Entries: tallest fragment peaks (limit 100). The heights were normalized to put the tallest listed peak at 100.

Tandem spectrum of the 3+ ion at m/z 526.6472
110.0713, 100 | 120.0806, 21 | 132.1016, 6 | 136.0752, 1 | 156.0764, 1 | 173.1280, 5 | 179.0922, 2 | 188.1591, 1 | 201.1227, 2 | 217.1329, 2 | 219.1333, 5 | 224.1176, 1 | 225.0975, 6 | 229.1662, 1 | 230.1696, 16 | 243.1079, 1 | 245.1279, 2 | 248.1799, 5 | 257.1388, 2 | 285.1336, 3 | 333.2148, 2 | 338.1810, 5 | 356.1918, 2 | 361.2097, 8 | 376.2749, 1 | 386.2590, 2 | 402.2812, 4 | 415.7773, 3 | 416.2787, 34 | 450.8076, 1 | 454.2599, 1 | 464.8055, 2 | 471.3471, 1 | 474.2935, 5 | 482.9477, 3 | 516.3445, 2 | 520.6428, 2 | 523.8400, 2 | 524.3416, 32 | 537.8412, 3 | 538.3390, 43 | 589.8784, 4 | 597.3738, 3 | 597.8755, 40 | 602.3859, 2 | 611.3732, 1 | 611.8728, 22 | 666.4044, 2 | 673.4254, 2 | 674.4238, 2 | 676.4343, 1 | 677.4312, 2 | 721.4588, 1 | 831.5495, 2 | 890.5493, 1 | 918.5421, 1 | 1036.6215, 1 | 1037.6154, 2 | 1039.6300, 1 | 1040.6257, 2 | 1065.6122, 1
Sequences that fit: {"(tmt)-MIK(tmt)PFFHSL": 0.99}
Matched intensity: 67%
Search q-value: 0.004
From protein: Thioredoxin (Txn, P10639)
Species: Mus musculus
Explained peaks: imm(H) = 110.0713 | imm(F) = 120.0806 | y1 = 132.1016 | y2-H2O = 201.1227 | internal PF-CO = 217.1329 | y2 = 219.1333 | internal HS = 225.0975 | whole tag = 230.1696 | internal PF = 245.1279 | internal FH-CO = 257.1388 | internal FH = 285.1336 | a1 = 333.2148 | y3-H2O = 338.1810 | y3 = 356.1918 | b1 = 361.2097 | b3²⁺ = 416.2787 | b4²⁺ = 464.8055 | internal IK(tmt) = 471.3471 | b2 = 474.2935 | p-H2O³⁺ = 520.6428 | b5²⁺ = 538.3390 | internal K(tmt)PF = 602.3859 | b6²⁺ = 611.8728 | b3 = 831.5495

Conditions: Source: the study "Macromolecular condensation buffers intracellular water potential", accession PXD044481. The analysed material came from Mus musculus. The sample: material: primary lung fibroblasts; tmt channels: control, hypoosmotic, hyperosmotic, low temperature, high temperature (duplicates) mixed in one run. Proteins were subjected to digestion with trypsin. Fragment spectra were generated by HCD and measured on Q Exactive.